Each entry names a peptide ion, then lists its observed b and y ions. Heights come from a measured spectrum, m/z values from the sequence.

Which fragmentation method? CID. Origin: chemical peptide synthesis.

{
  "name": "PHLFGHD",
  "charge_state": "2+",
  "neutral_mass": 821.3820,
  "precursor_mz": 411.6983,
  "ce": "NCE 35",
  "peakList": [[134.045, 3, "y(1)"], [235.119, 999, "b(2)"], [238.100, 2, "y(4) 2+"], [248.139, 2, "b(4) 2+"], [271.104, 60, "y(2)"], [328.125, 90, "y(3)"], [345.180, 540, "b(6) 2+"], [348.203, 98, "b(3)"], [363.172, 787, "y(6) 2+"], [475.194, 321, "y(4)"], [495.271, 28, "b(4)"], [552.293, 52, "b(5)"], [588.278, 952, "y(5)"], [689.352, 18, "b(6)"], [725.337, 100, "y(6)"]]
}

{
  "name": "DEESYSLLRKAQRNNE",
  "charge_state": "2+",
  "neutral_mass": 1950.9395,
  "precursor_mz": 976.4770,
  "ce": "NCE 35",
  "peakList": [[374.119, 5, "b(3)"], [376.146, 3, "y(3)"], [461.151, 6, "b(4)"], [508.273, 4, "y(8) 2+"], [532.247, 11, "y(4)"], [547.262, 2, "b(9) 2+"], [564.815, 4, "y(9) 2+"], [611.309, 2, "b(10) 2+"], [621.357, 7, "y(10) 2+"], [624.215, 6, "b(5)"], [646.828, 2, "b(11) 2+"], [660.306, 20, "y(5)"], [664.873, 15, "y(11) 2+"], [711.247, 8, "b(6)"], [731.343, 67, "y(6)"], [746.405, 23, "y(12) 2+"], [788.908, 62, "b(13) 2+"], [789.921, 312, "y(13) 2+"], [824.331, 16, "b(7)"], [845.929, 153, "b(14) 2+"], [854.442, 209, "y(14) 2+"], [859.438, 87, "y(7)"], [902.950, 203, "b(15) 2+"], [918.964, 999, "y(15) 2+"], [937.415, 22, "b(8)"], [1015.539, 3, "y(8)"], [1093.516, 42, "b(9)"], [1128.623, 2, "y(9)"], [1221.611, 28, "b(10)"], [1241.707, 2, "y(10)"], [1292.648, 15, "b(11)"], [1328.739, 1, "y(11)"], [1420.707, 13, "b(12)"], [1491.803, 1, "y(12)"], [1576.808, 1, "b(13)"], [1690.851, 1, "b(14)"]]
}

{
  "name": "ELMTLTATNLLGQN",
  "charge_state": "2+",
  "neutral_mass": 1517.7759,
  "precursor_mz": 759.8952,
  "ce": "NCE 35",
  "peakList": [[243.134, 190, "b(2)"], [318.141, 465, "y(3)"], [374.174, 46, "b(3)"], [431.225, 494, "y(4)"], [544.309, 176, "y(5)"], [588.306, 599, "b(5)"], [658.352, 605, "y(6)"], [689.354, 675, "b(6)"], [830.437, 780, "y(8)"], [861.439, 324, "b(8)"], [931.484, 999, "y(9)"], [1044.568, 212, "y(10)"], [1088.566, 296, "b(10)"], [1145.616, 247, "y(11)"], [1201.650, 759, "b(11)"], [1276.657, 197, "y(12)"], [1386.730, 109, "b(13)"]]
}